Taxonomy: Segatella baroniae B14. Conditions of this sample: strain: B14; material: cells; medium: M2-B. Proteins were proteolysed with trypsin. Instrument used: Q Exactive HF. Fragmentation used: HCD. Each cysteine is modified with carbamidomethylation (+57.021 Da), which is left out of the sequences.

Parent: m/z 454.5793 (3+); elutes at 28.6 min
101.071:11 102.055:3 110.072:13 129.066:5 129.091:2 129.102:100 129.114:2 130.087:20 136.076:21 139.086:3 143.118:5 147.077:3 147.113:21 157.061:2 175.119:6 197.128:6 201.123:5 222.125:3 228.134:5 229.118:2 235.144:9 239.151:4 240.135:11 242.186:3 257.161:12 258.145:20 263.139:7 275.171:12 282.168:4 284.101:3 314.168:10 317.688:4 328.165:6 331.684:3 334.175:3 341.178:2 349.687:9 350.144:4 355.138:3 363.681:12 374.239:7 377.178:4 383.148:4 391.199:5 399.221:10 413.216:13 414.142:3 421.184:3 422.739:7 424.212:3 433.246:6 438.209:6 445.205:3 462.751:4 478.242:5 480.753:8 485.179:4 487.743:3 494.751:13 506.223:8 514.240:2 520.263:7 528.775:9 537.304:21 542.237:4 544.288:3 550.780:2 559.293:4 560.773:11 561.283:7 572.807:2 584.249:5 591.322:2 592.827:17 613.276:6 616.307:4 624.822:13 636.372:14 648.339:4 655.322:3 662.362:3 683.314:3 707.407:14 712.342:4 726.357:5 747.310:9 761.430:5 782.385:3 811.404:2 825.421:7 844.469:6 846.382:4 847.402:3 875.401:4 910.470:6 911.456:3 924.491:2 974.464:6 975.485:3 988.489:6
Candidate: LKM[Oxidation]EHAVYVQK
How sure: very strong, 99%
Mass error: -0.9 ppm; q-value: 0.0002; Organism: Segatella baroniae; Observed mass: 1360.716 Da
Annotated peaks:
101.071,immonium Q
102.055,immonium E
110.072,immonium H
129.102,y1-H2O+
130.087,y1-NH3+
136.076,immonium Y
147.113,y1+
242.186,b2+
257.161,y2-H2O+
258.145,y2-NH3+
275.171,y2+
328.165,b5++
334.175,int(AVY)
363.681,b6++
374.239,y3+
391.199,int(YVQ)
413.216,b7++
414.142,int(M[Oxidation]EH)
422.739,y7++
433.246,precursor-CH4SO+++
485.179,int(M[Oxidation]EHA)
494.751,b8++
528.775,y9-CH4SO++
537.304,y4+
542.237,int(KM[Oxidation]EH)
544.288,b9++
560.773,y9++
591.322,b5-CH4SO+
592.827,y10-CH4SO++
616.307,y10-NH3++
624.822,y10++
636.372,y5+
655.322,b5+
662.362,b6-CH4SO+
707.407,y6+
726.357,b6+
761.430,b7-CH4SO+
825.421,b7+
844.469,y7+
924.491,b8-CH4SO+
988.489,b8+